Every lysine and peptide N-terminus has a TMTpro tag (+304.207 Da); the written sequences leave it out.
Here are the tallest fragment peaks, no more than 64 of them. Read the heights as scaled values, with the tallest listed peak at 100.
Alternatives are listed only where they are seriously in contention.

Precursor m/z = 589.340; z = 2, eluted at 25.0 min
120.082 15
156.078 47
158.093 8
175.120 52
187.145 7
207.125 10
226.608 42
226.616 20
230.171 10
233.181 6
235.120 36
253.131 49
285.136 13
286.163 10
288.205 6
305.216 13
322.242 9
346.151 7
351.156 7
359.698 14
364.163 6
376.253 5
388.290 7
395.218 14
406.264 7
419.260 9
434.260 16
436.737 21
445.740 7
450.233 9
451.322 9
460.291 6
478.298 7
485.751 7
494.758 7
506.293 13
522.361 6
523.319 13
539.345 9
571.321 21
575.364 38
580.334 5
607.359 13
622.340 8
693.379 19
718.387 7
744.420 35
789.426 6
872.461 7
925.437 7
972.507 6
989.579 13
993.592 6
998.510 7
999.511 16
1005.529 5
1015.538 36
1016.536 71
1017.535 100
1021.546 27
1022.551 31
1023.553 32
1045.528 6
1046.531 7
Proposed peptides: {"EHFATIR": "99%"}
Modified residues: only the fixed ones
Formula: C47[13C]7H85N13[15N]2O14
Calculated mass: 1176.6576 Da
Explained intensity: 24%
Bonds covered: 6 of 6
Taxon: Mus musculus
Precursor neutral mass: 1176.665 Da
Fragment annotation: [(120.082, "F immonium"), (158.093, "y1-NH3"), (175.120, "y1"), (288.205, "y2"), (305.216, "whole tag"), (395.218, "b4++"), (406.264, "a1"), (434.260, "b1"), (436.737, "b5-H2O++"), (445.740, "b5++"), (460.291, "y4"), (571.321, "b2"), (580.334, "precursor-H2O++"), (607.359, "y5"), (718.387, "b3"), (744.420, "y6"), (789.426, "b4"), (872.461, "b5-H2O")]

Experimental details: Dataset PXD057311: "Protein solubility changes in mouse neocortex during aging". Sample: Mus musculus. Recorded for this sample: run type: fraction series; material: neocortex; fraction: basic pH fraction 64. Protein cleavage by trypsin. These are HCD spectra acquired on Orbitrap Exploris 480.